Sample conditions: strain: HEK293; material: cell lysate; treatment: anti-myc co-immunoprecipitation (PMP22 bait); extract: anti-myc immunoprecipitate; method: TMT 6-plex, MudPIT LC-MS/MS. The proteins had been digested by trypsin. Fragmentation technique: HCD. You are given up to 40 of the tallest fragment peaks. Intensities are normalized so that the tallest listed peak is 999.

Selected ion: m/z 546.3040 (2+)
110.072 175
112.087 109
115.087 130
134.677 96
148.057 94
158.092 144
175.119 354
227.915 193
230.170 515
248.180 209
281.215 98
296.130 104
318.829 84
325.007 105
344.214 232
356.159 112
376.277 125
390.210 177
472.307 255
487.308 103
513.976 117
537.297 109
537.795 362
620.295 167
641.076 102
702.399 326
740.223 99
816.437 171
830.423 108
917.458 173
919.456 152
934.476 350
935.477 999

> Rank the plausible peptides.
{"NK(tmt)TENTR": 0.90}

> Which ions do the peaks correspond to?
y1+ (175.119), y3+ (390.210), y5+ (620.295), b2+ (472.307), b4+ (702.399), b5+ (816.437), y1-NH3+ (158.092), precursor-H2O++ (537.297), precursor-NH3++ (537.795), imm R-NH3 (112.087), intact tag (230.170)

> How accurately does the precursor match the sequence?
Error in ppm: +0.1 (calculated m/z 546.3040).

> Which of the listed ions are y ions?
y1, y3 and y5.

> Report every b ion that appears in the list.
b2, b4 and b5.